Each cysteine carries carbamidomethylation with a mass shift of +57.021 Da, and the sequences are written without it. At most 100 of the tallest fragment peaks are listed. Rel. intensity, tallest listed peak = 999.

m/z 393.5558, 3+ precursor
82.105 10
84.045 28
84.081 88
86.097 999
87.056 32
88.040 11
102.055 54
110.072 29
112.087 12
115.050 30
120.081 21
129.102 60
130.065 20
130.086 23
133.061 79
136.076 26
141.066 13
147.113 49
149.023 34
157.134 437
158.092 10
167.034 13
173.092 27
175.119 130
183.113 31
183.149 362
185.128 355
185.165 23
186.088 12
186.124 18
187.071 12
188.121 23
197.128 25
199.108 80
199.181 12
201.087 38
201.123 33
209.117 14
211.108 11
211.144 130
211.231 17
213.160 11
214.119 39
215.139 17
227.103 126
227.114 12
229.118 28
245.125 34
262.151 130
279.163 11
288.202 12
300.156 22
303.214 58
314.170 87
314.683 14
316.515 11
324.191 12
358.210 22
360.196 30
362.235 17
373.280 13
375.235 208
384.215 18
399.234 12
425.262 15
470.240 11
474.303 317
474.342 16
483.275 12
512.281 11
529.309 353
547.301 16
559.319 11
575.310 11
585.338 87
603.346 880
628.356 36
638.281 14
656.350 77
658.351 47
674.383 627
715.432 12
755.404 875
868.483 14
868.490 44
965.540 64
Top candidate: GGVPLPEPEKR, 0.99
Elemental formula: C52H87N15O16
Bonds covered: 8 of 10
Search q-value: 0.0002
Neutral mass: 1177.646 Da
Fragment matches: [(84.045, "Imm-E-H2O"), (84.081, "Imm-K-NH3"), (86.097, "Imm-L/I"), (87.056, "a2"), (102.055, "Imm-E"), (112.087, "Imm-R-NH3"), (115.050, "b2"), (158.092, "y1-NH3"), (175.119, "y1"), (186.124, "a3"), (214.119, "b3"), (303.214, "y2"), (483.275, "y8++"), (512.281, "y4-NH3"), (529.309, "y4"), (658.351, "y5"), (755.404, "y6"), (868.490, "y7"), (965.540, "y8")]

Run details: Sampled organism(s): Candidatus Nitrosocaldus cavascurensis. The sample: material: cell membrane fraction; medium: freshwater medium with 1 mM ammonium chloride and 1 mM pyruvate; setting: bioreactor batch culture at 68 °C, pH 7.0; extract: n-dodecyl-beta-D-maltoside solubilized membrane proteins, blue-native PAGE gel bands. Protease for the digest: trypsin. Instrument used: Q Exactive HF. Multiply charged fragments may be listed at their singly charged m/z, since the data were charge-deconvoluted.